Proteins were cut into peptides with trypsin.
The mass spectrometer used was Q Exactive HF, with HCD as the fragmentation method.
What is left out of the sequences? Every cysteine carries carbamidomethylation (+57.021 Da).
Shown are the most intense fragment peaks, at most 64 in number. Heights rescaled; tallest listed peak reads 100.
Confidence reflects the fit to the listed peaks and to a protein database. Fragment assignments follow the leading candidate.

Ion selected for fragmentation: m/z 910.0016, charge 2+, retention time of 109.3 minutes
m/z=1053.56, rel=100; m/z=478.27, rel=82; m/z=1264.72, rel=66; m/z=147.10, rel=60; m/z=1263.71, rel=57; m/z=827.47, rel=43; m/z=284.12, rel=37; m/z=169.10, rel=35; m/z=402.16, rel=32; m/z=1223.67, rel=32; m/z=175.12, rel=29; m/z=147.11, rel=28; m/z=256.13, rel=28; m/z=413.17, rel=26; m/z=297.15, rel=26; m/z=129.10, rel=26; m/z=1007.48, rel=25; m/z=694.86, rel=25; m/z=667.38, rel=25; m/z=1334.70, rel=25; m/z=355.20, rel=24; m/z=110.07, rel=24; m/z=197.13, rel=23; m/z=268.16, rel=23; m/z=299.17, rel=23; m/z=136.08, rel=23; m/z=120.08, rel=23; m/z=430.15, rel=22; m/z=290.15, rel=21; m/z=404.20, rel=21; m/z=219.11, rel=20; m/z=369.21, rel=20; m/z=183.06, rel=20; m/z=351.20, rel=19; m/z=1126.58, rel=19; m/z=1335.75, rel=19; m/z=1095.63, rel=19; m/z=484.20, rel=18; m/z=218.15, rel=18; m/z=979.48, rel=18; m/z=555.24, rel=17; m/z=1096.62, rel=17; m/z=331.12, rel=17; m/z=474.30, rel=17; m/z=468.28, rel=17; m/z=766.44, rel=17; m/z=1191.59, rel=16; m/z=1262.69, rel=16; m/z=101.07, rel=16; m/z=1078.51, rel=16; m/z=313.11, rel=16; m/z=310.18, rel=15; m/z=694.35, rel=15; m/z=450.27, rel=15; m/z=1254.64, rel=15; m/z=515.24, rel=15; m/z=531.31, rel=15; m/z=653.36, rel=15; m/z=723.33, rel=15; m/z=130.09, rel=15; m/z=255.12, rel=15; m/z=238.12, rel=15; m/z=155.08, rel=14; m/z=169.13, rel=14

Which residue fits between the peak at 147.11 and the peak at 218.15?
gap=71.04; residue=alanine (A); residue mass=71.04

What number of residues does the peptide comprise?
The peptide has 18 residues.

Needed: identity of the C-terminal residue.
It is lysine (K).

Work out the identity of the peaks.
m/z 1053.56: y10
m/z 827.47: y8
m/z 1223.67: y12
m/z 147.11: y1
m/z 256.13: int PAS
m/z 297.15: int PAQ
m/z 129.10: y1-H2O
m/z 1334.70: y13-NH3
m/z 355.20: b4
m/z 197.13: b2
m/z 268.16: b3
m/z 299.17: int LQG
m/z 369.21: int PASL
m/z 218.15: y2
m/z 468.28: b5
m/z 766.44: b8
m/z 101.07: Q immonium
m/z 450.27: b5-H2O
m/z 531.31: y5
m/z 653.36: b7
m/z 130.09: y1-NH3
m/z 238.12: int PAS-H2O
m/z 169.13: a2

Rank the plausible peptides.
VPASLQGLPEPAQAELAK [99%]